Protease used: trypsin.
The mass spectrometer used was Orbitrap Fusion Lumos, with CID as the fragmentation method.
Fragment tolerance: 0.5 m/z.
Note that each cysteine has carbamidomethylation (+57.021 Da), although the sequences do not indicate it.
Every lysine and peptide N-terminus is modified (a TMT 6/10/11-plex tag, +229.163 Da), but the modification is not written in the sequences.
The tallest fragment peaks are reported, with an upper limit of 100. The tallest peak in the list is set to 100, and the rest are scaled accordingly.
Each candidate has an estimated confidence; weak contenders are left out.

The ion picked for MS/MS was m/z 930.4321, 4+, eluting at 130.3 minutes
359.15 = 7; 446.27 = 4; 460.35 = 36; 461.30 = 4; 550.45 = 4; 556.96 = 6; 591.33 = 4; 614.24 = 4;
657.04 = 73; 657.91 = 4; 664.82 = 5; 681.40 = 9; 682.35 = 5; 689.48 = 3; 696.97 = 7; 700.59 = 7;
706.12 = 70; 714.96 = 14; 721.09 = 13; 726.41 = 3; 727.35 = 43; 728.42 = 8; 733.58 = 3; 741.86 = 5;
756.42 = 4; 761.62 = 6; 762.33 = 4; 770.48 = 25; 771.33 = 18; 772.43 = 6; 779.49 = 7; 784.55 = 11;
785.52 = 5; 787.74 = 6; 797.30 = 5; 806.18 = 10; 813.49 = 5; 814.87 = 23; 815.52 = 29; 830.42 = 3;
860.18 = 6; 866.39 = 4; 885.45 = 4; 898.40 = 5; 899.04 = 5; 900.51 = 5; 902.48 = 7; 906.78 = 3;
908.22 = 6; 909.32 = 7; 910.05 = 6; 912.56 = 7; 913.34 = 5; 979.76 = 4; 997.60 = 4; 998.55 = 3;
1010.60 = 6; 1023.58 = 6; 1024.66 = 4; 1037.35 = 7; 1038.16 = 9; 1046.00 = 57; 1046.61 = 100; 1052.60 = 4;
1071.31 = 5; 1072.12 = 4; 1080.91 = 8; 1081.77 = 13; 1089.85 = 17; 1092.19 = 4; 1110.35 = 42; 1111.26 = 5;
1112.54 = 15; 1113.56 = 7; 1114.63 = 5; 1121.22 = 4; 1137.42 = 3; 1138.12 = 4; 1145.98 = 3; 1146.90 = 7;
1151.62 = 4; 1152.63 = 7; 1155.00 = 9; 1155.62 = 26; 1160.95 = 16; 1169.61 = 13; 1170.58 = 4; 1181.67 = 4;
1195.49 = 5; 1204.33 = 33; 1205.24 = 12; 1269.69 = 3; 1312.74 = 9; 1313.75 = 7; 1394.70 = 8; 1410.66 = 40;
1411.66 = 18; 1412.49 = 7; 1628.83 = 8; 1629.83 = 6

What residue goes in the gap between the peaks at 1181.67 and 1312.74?
Spacing 131.07 -> methionine (M), residue mass 131.04.

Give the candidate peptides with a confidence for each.
TEPGIGPEGNMSTGAPQPNLMPSNPDSGM(+15.99)YSPSR, very high

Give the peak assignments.
657.04 = b11++, 706.12 = y13++, 1046.00 = y19++, 727.35 = b5, 1110.35 = y21++, 1410.66 = y13, 460.35 = b2, 1204.33 = y23++, 814.87 = b15++, 1411.66 = y13 isotope, 1089.85 = b20++, 1160.95 = y22++, 1112.54 = y10, 1081.77 = y20++, 784.55 = b6, 1312.74 = b11, 1155.00 = b21++, 1628.83 = b15, 728.42 = b5 isotope, 1313.75 = b11 isotope, 1113.56 = y10 isotope, 1629.83 = b15 isotope, 1010.60 = b8, 813.49 = y7, 900.51 = y8, 785.52 = b6 isotope, 461.30 = b2 isotope, 446.27 = y4, 1181.67 = b10, 756.42 = y6, 1269.69 = y24++

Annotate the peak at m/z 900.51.
m/z 900.51 is labelled y8, which refers to the last 8 residues (SGMYSPSR), charge 1+.

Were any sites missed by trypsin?
No, none.

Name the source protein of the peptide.
AT-rich interactive domain-containing protein 1A (ARID1A, O14497), residues 1290 to 1323.

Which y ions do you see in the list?
y4, y6, y7, y8, y10, y13, y19, y20, y21, y22, y23 and y24.